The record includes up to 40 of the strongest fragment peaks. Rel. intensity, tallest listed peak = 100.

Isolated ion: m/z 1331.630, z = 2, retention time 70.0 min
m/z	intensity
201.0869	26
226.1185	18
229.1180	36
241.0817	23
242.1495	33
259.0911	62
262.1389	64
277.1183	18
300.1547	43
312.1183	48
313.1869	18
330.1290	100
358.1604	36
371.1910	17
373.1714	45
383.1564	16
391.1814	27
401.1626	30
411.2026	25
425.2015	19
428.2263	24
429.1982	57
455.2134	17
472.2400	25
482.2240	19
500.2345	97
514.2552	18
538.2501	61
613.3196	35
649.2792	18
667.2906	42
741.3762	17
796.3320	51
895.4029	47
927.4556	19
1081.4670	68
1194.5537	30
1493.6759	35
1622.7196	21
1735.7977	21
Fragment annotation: 262.1389 [y2 +DK] | 391.1814 [y3 +E] | 538.2501 [y4 +F] | 667.2906 [y5 +E] | 796.3320 [y6 +E] | 895.4029 [y7 +V] | 1081.4670 [y9 +GE] | 1194.5537 [y10 +L] | 1493.6759 [y13 +GNQ] | 1622.7196 [y14 +E] | 1735.7977 [y15 +L] | 300.1547 [b3 +AVE] | 429.1982 [b4 +E] | 500.2345 [b5 +A] | 613.3196 [b6 +I] | 741.3762 [b7 +Q] | 927.4556 [b8 +W] | 373.1714 [y3-H2O] | 649.2792 [y5-H2O] | 482.2240 [b5-H2O] | 472.2400 [a5] | 201.0869 [internal-EA] | 229.1180 [internal-VE] | 241.0817 [internal-EE-H2O] | 242.1495 [internal-IQ] | 259.0911 [internal-EE] | 277.1183 [internal-EF] | 312.1183 [internal-EEA-H2O] | 313.1869 [internal-AIQ] | 330.1290 [internal-EEA] | 358.1604 [internal-VEE] | 428.2263 [internal-IQW]
Sequences that fit:
1. AVEEAIQWLEGNQLGEVEEFEDK (0.99)
Chemical formula: C117H176N28O43
Theoretical neutral mass: 2661.2446 Da
Intensity explained: 89%
Bond coverage: 16 of 22
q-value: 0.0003
Measured neutral mass: 2661.245 Da

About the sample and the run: Proteins were proteolysed with trypsin. MS2 fragmentation method: HCD.